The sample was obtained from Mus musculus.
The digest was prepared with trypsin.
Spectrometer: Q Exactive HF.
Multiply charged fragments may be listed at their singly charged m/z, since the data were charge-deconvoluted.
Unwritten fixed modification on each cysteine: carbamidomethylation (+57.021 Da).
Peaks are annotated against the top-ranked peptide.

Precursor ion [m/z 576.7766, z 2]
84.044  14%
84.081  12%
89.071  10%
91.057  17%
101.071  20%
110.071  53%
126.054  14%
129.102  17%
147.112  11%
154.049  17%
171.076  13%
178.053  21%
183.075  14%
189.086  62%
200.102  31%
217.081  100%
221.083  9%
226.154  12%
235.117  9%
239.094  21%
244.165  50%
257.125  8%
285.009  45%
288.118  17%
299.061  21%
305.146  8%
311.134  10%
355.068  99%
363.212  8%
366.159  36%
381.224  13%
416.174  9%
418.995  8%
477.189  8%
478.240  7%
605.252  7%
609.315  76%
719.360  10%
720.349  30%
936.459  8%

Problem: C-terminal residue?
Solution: K = lysine.

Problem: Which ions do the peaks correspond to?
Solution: imm(E-H2O) = 84.04 | imm(K-NH3) = 84.08 | imm(Q) = 101.07 | imm(H) = 110.07 | y1-H2O = 129.10 | y1 = 147.11 | a2 = 189.09 | int(AQ) = 200.10 | b2 = 217.08 | y2-H2O = 226.15 | int(HP) = 235.12 | y2 = 244.17 | int(QQ) = 257.13 | b3 = 288.12 | y3-H2O = 363.21 | int(PMH) = 366.16 | y3 = 381.22 | b4 = 416.17 | y5 = 609.32 | y6-NH3 = 720.35

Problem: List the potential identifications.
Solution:
#1 SEAQQPMHPK - confident, 99%

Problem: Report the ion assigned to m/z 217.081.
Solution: Assignment for m/z 217.081: b2, i.e. the first 2 residues (SE), charge 1+.

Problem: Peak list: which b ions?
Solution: b2, b3 and b4.